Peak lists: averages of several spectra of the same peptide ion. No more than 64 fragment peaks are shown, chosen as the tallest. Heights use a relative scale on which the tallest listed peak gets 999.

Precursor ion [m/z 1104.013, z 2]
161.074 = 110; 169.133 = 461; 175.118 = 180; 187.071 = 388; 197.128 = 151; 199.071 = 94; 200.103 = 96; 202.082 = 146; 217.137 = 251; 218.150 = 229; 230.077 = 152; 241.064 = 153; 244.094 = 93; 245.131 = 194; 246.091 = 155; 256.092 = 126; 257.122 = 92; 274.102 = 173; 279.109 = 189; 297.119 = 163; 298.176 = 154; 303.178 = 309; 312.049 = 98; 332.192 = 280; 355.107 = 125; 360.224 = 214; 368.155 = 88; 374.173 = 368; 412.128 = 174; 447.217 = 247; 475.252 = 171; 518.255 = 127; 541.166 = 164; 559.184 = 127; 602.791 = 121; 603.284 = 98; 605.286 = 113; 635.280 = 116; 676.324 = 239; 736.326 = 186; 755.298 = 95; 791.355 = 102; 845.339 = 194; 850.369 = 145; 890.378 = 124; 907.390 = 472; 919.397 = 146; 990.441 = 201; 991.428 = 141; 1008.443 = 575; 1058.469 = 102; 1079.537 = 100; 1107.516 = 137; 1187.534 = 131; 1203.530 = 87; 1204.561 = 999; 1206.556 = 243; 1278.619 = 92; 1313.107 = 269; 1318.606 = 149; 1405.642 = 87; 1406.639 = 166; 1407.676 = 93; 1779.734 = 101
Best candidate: ISARGMGESNPVTGNTC[+57.0215]DNVK (prob. 99%)
Mods: carbamidomethylation on C17 | Molecular formula: C87H147N29O34S2 | Calculated mass: 2206.0107 Da | Backbone bonds with an ion: 12 of 20 | Taxon: Escherichia coli | Order not shown by the fragments: I1-R4, G5-E8, N19-K21
Peak identities: y11 at 1204.561, y9 at 1008.443, y8 at 907.390, internal-TGNT at 374.173, y3 at 360.224, y9-H2O at 990.441, y6 at 736.326, internal-GES at 274.102, y4 at 475.252, internal-GMG at 246.091, internal-PVT at 298.176, y12 at 1318.606, y7 at 850.369, y9-NH3 at 991.428, y10 at 1107.516, y11-NH3 at 1187.534, internal-GES-H2O at 256.092, y17^2 at 890.378, y11^2 at 602.791, y5 at 635.280, y17 at 1779.734, y11^2 M+1 at 603.284, y13 at 1405.642

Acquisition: The sample comes from Escherichia coli. Fragmentation used: HCD.